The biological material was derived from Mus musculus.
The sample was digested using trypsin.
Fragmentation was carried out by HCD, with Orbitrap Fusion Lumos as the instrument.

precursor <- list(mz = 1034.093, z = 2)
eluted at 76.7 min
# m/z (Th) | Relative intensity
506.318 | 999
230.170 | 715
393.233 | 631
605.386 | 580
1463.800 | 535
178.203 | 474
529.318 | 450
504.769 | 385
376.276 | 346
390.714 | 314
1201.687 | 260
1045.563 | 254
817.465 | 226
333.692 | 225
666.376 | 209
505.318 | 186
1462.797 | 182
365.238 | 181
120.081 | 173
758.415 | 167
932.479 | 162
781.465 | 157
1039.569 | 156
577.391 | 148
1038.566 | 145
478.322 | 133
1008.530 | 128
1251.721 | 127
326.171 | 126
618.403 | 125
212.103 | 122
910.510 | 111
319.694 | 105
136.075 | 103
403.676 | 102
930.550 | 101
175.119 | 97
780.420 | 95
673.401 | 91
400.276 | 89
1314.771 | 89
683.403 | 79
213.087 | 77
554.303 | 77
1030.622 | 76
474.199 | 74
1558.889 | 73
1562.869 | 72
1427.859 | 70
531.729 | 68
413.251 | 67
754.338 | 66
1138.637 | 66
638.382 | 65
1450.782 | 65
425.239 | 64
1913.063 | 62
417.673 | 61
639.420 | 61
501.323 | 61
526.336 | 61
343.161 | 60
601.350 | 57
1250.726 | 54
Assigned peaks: Imm-Y = 136.075, whole tag = 230.170, internal PDL = 326.171, a1 = 365.238, y1 = 376.276, b1 = 393.233, internal LVPD = 425.239, a2 = 478.322, y2 = 505.318, b2 = 506.318, a3 = 577.391, b3 = 605.386, y3 = 618.403, y4 = 781.465, b5 = 817.465, y5 = 910.510, b6 = 930.550, y6 = 1038.566, y6 M+1 = 1039.569, y8 = 1250.726, y10 = 1462.797, b11 = 1562.869
Sequences that fit:
* (tmt)-YLVPDLVQEYIEK(tmt) [0.99]
Chemical formula: C92[13C]8H157N17[15N]2O27; Calculated monoisotopic mass: 2066.1705 Da; Matched intensity: 48%; Backbone bonds with an ion: 11 of 12; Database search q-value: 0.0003; Neutral mass: 2066.171 Da; Stretches of unproven order: P4-D5